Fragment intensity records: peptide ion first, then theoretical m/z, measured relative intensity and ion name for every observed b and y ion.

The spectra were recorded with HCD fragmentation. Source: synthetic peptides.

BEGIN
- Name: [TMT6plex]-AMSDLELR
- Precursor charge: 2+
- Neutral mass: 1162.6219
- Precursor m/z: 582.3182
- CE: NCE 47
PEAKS
175.12	100 (y1+)
288.20	87 (y2+)
634.31	78 (b4+)
301.21	37 (b1+)
530.33	26 (y4+)
432.25	14 (b2+)
747.39	10 (b5+)
519.28	7 (b3+)
876.43	5 (b6+)
417.25	3 (y3+)
732.39	2 (y6+)
863.43	2 (y7+)
645.36	1 (y5+)
END

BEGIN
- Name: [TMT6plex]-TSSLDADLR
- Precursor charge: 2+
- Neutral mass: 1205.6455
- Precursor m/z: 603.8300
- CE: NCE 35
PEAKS
288.20	100 (y2+)
919.46	27 (b7+)
733.39	18 (b5+)
175.12	14 (y1+)
474.27	10 (y4+)
331.22	5 (b1+)
505.28	5 (b3+)
618.37	4 (b4+)
418.25	3 (b2+)
804.43	3 (b6+)
876.44	2 (y8+)
789.41	1 (y7+)
1032.54	1 (b8+)
END

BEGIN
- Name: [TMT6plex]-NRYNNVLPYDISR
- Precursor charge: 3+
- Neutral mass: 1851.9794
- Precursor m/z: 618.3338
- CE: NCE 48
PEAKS
175.12	100 (y1+)
446.24	80 (b5++)
375.24	79 (y3+)
432.23	76 (y7++)
481.77	64 (y8++)
750.38	32 (y6+)
495.77	28 (b6++)
891.46	20 (b5+)
262.15	19 (y2+)
389.21	18 (b4++)
962.53	18 (y8+)
344.21	16 (b1+)
490.26	16 (y4+)
250.66	14 (b2++)
552.31	12 (b7++)
863.46	12 (y7+)
653.33	10 (y5+)
777.42	5 (b4+)
500.31	4 (b2+)
990.53	4 (b6+)
663.38	2 (b3+)
END

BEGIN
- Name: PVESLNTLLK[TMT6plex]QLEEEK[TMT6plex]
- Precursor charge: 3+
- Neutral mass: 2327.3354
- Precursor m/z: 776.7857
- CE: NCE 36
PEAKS
197.13	100 (b2+)
902.04	100 (y11++)
1066.61	94 (y14++)
737.95	65 (y8++)
1002.09	63 (y13++)
326.17	60 (b3+)
681.41	60 (y7++)
763.40	57 (y4+)
376.28	55 (y1+)
794.49	51 (y9++)
845.01	50 (y10++)
634.36	38 (y3+)
876.49	38 (y5+)
413.20	36 (b4+)
958.58	35 (y12++)
1004.55	35 (y6+)
505.32	27 (y2+)
1116.15	23 (y15++)
640.33	9 (b6+)
1361.80	9 (y7+)
526.29	7 (b5+)
662.91	6 (b10++)
1474.89	6 (y8+)
726.93	5 (b11++)
741.38	5 (b7+)
783.48	2 (b12++)
854.46	2 (b8+)
1324.80	2 (b10+)
1587.97	2 (y9+)
END

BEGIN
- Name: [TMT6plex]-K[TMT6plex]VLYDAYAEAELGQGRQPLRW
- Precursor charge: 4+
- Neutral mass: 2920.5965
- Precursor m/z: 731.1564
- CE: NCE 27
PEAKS
539.34	100 (b5++)
605.84	65 (y10++)
400.29	54 (b3++)
756.43	53 (b9++)
705.88	40 (y12++)
856.47	38 (b11++)
574.86	36 (b6++)
691.91	31 (b8++)
481.83	29 (b4++)
656.39	29 (b7++)
343.75	24 (b2++)
205.10	21 (y1+)
922.97	20 (y16++)
770.40	18 (y13++)
887.46	16 (y15++)
294.22	15 (b1++)
791.95	15 (b10++)
805.92	15 (y14++)
741.74	14 (b16+++)
571.34	11 (y4+)
980.49	10 (y17++)
784.43	8 (b17+++)
670.37	6 (y11++)
456.76	4 (y7++)
END

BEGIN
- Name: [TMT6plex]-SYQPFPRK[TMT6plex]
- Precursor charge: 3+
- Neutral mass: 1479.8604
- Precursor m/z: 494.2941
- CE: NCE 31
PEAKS
608.32	100 (b3+)
376.28	50 (y1+)
480.27	33 (b2+)
315.22	15 (y3++)
582.84	13 (y7++)
852.45	12 (b5+)
437.28	11 (y5++)
317.20	8 (b1+)
501.31	8 (y6++)
873.55	8 (y5+)
553.30	7 (b7++)
END

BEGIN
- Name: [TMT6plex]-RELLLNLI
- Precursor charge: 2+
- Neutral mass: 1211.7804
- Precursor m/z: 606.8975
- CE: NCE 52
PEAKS
628.40	100 (b3+)
741.48	88 (b4+)
371.24	83 (b4++)
386.27	81 (b1+)
515.31	81 (b2+)
132.10	39 (y1+)
427.79	27 (b5++)
484.81	27 (b6++)
968.61	27 (b6+)
245.19	17 (y2+)
854.57	17 (b5+)
541.35	5 (b7++)
END

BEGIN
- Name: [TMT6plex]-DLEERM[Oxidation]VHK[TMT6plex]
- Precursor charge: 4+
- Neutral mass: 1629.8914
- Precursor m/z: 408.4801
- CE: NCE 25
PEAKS
348.87	100 (y6+++)
587.32	66 (b3+)
376.28	65 (y1+)
429.57	36 (y8+++)
345.20	35 (b1+)
458.28	20 (b2+)
559.79	19 (b7++)
257.17	18 (y2++)
419.21	13 (b8+++)
513.33	10 (y2+)
510.26	9 (b6++)
305.85	8 (y5+++)
436.74	6 (b5++)
716.37	4 (b4+)
522.79	3 (y6++)
306.71	2 (y3++)
END